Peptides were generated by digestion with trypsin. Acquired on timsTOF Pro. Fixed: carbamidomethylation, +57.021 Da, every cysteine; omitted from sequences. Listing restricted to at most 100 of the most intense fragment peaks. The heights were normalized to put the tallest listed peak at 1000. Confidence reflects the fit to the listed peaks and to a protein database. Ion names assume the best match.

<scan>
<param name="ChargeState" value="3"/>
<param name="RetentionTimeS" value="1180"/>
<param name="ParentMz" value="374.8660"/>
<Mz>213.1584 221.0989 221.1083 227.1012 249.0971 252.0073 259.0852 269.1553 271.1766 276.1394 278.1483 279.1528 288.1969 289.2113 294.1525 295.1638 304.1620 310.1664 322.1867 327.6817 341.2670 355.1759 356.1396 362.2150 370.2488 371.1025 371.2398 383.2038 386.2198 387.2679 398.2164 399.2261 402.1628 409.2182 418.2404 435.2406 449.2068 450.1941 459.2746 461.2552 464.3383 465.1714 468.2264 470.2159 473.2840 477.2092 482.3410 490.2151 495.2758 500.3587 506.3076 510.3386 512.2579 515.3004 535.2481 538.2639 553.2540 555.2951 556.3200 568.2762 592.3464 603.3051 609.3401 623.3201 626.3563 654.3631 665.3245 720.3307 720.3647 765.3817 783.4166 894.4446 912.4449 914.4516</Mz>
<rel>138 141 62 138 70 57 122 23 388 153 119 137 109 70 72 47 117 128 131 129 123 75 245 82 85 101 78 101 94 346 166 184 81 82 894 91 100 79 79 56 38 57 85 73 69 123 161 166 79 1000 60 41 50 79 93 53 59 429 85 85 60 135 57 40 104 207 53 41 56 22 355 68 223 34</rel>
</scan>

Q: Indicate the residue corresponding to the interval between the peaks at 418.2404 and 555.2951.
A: The gap amounts to 137.0547; the matching residue is histidine (H) at residue mass 137.0589.

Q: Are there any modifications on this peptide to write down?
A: The answer is no.

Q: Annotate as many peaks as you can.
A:
ion	m/z
y4	418.24
y5 +H	555.30
y5^2	278.15
y6 +V	654.36
y6^2	327.68
y7 +E	783.42
y8 +E	912.44
y5-17	538.26
y7-18	765.38
y7-18^2	383.20
y8-18	894.44
int. VHG	294.15
int. PEE	356.14

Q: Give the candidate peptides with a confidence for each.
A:
1. LPEEVHGVSR: secure